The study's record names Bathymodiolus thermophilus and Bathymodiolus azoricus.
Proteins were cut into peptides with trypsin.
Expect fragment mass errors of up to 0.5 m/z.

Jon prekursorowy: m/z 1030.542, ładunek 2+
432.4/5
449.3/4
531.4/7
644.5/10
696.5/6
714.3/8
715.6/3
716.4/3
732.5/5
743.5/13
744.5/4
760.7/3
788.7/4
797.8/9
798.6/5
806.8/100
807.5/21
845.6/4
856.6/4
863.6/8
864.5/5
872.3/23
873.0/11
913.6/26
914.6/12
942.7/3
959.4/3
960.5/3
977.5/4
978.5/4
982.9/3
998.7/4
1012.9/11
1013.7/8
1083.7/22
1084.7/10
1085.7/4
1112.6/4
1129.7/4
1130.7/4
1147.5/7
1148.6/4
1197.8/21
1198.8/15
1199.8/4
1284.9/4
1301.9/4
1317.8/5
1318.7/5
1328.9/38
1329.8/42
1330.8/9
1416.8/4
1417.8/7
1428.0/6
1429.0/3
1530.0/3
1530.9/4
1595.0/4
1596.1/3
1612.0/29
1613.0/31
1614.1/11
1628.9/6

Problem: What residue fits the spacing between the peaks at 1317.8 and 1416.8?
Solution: gap=99.0; residue=valine (V); residue mass=99.1

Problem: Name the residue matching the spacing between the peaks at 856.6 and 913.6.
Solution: The peaks are 57.0 apart, matching glycine (G) with residue mass 57.0.

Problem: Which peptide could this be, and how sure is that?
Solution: STEMPSVMNGLGIVIVSTPK 99%

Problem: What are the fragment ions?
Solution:
806.8 → y_16^2
1328.9 → y_13
1613.0 → y_16 M+1
1612.0 → y_16
913.6 → y_9
872.3 → y_17^2
1083.7 → y_11
1197.8 → y_12
1198.8 → y_12 M+1
743.5 → y_7
914.6 → y_9 M+1
644.5 → y_6
1084.7 → y_11 M+1
797.8 → y_16-H2O^2
531.4 → y_5
1147.5 → b_11
1628.9 → b_16
1428.0 → y_14
1317.8 → b_13
432.4 → y_4
732.5 → b_7
1130.7 → b_11-NH3
744.5 → y_7 M+1
449.3 → b_4
1129.7 → b_11-H2O
1416.8 → b_14
1595.0 → y_16-NH3
1148.6 → b_11 M+1
845.6 → b_8-H2O
977.5 → b_9
856.6 → y_8
1429.0 → y_14 M+1
960.5 → b_9-NH3
1596.1 → y_16-NH3 M+1
959.4 → b_9-H2O

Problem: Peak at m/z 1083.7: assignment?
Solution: m/z 1083.7 is due to y_11, that is, the last 11 residues (GLGIVIVSTPK), charge 1+.